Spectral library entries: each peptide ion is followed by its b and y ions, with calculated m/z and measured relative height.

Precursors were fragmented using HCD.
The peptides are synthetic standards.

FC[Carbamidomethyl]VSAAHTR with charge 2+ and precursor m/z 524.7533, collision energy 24
mass_to_charge: 175.119 | abundance: 4 | assignment: y1
mass_to_charge: 276.167 | abundance: 5 | assignment: y2
mass_to_charge: 308.106 | abundance: 68 | assignment: b2
mass_to_charge: 371.204 | abundance: 5 | assignment: y7++
mass_to_charge: 407.175 | abundance: 15 | assignment: b3
mass_to_charge: 413.226 | abundance: 9 | assignment: y3
mass_to_charge: 451.219 | abundance: 27 | assignment: y8++
mass_to_charge: 484.263 | abundance: 12 | assignment: y4
mass_to_charge: 494.207 | abundance: 3 | assignment: b4
mass_to_charge: 555.300 | abundance: 16 | assignment: y5
mass_to_charge: 642.332 | abundance: 80 | assignment: y6
mass_to_charge: 741.400 | abundance: 100 | assignment: y7
mass_to_charge: 773.340 | abundance: 2 | assignment: b7
mass_to_charge: 901.431 | abundance: 6 | assignment: y8

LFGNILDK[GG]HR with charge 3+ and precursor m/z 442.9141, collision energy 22
mass_to_charge: 175.119 | abundance: 3 | assignment: y1
mass_to_charge: 261.160 | abundance: 7 | assignment: b2
mass_to_charge: 277.662 | abundance: 2 | assignment: y3++
mass_to_charge: 312.178 | abundance: 1 | assignment: y2
mass_to_charge: 391.717 | abundance: 3 | assignment: y5++
mass_to_charge: 432.224 | abundance: 1 | assignment: b4
mass_to_charge: 448.259 | abundance: 3 | assignment: y6++
mass_to_charge: 505.281 | abundance: 4 | assignment: y7++
mass_to_charge: 533.791 | abundance: 100 | assignment: y8++
mass_to_charge: 545.308 | abundance: 1 | assignment: b5
mass_to_charge: 554.316 | abundance: 3 | assignment: y3
mass_to_charge: 607.325 | abundance: 86 | assignment: y9++
mass_to_charge: 669.343 | abundance: 6 | assignment: y4
mass_to_charge: 782.427 | abundance: 6 | assignment: y5

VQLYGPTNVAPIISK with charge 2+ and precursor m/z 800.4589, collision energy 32
mass_to_charge: 147.113 | abundance: 4 | assignment: y1
mass_to_charge: 228.134 | abundance: 100 | assignment: b2
mass_to_charge: 234.145 | abundance: 14 | assignment: y2
mass_to_charge: 341.218 | abundance: 39 | assignment: b3
mass_to_charge: 347.229 | abundance: 11 | assignment: y3
mass_to_charge: 460.313 | abundance: 1 | assignment: y4
mass_to_charge: 504.282 | abundance: 2 | assignment: b4
mass_to_charge: 520.311 | abundance: 6 | assignment: y10++
mass_to_charge: 548.822 | abundance: 4 | assignment: y11++
mass_to_charge: 557.366 | abundance: 48 | assignment: y5
mass_to_charge: 561.303 | abundance: 2 | assignment: b5
mass_to_charge: 628.403 | abundance: 26 | assignment: y6
mass_to_charge: 630.353 | abundance: 3 | assignment: y12++
mass_to_charge: 686.895 | abundance: 2 | assignment: y13++
mass_to_charge: 727.471 | abundance: 5 | assignment: y7
mass_to_charge: 841.514 | abundance: 7 | assignment: y8
mass_to_charge: 942.562 | abundance: 3 | assignment: y9
mass_to_charge: 972.515 | abundance: 1 | assignment: b9
mass_to_charge: 1039.615 | abundance: 21 | assignment: y10
mass_to_charge: 1096.636 | abundance: 40 | assignment: y11
mass_to_charge: 1259.699 | abundance: 23 | assignment: y12
mass_to_charge: 1372.783 | abundance: 13 | assignment: y13

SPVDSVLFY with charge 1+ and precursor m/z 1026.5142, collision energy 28
mass_to_charge: 185.092 | abundance: 8 | assignment: b2
mass_to_charge: 284.160 | abundance: 20 | assignment: b3
mass_to_charge: 329.150 | abundance: 10 | assignment: y2
mass_to_charge: 399.187 | abundance: 93 | assignment: b4
mass_to_charge: 442.234 | abundance: 3 | assignment: y3
mass_to_charge: 486.219 | abundance: 58 | assignment: b5
mass_to_charge: 585.288 | abundance: 100 | assignment: b6
mass_to_charge: 698.372 | abundance: 75 | assignment: b7
mass_to_charge: 845.440 | abundance: 23 | assignment: b8

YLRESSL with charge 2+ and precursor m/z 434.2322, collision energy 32
mass_to_charge: 132.102 | abundance: 73 | assignment: y1
mass_to_charge: 219.134 | abundance: 27 | assignment: y2
mass_to_charge: 277.155 | abundance: 5 | assignment: b2
mass_to_charge: 281.653 | abundance: 3 | assignment: b4++
mass_to_charge: 433.256 | abundance: 18 | assignment: b3
mass_to_charge: 562.298 | abundance: 16 | assignment: b4
mass_to_charge: 591.310 | abundance: 100 | assignment: y5
mass_to_charge: 649.330 | abundance: 43 | assignment: b5
mass_to_charge: 704.394 | abundance: 92 | assignment: y6
mass_to_charge: 736.362 | abundance: 81 | assignment: b6

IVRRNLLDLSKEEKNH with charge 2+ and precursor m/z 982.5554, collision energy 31
mass_to_charge: 156.077 | abundance: 97 | assignment: y1
mass_to_charge: 270.120 | abundance: 53 | assignment: y2
mass_to_charge: 369.261 | abundance: 13 | assignment: b3
mass_to_charge: 398.215 | abundance: 27 | assignment: y3
mass_to_charge: 490.804 | abundance: 33 | assignment: b8++
mass_to_charge: 525.362 | abundance: 17 | assignment: b4
mass_to_charge: 527.257 | abundance: 13 | assignment: y4
mass_to_charge: 719.430 | abundance: 28 | assignment: b12++
mass_to_charge: 783.952 | abundance: 52 | assignment: b13++
mass_to_charge: 847.999 | abundance: 100 | assignment: b14++
mass_to_charge: 905.021 | abundance: 66 | assignment: b15++
mass_to_charge: 980.600 | abundance: 71 | assignment: b8
mass_to_charge: 984.511 | abundance: 55 | assignment: y8

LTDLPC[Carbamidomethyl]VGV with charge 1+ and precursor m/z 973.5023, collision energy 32
mass_to_charge: 215.139 | abundance: 3 | assignment: b2
mass_to_charge: 274.176 | abundance: 1 | assignment: y3
mass_to_charge: 330.166 | abundance: 40 | assignment: b3
mass_to_charge: 434.207 | abundance: 11 | assignment: y4
mass_to_charge: 443.250 | abundance: 10 | assignment: b4
mass_to_charge: 531.260 | abundance: 100 | assignment: y5
mass_to_charge: 540.303 | abundance: 4 | assignment: b5
mass_to_charge: 644.344 | abundance: 6 | assignment: y6
mass_to_charge: 700.333 | abundance: 4 | assignment: b6
mass_to_charge: 799.402 | abundance: 5 | assignment: b7
mass_to_charge: 856.423 | abundance: 2 | assignment: b8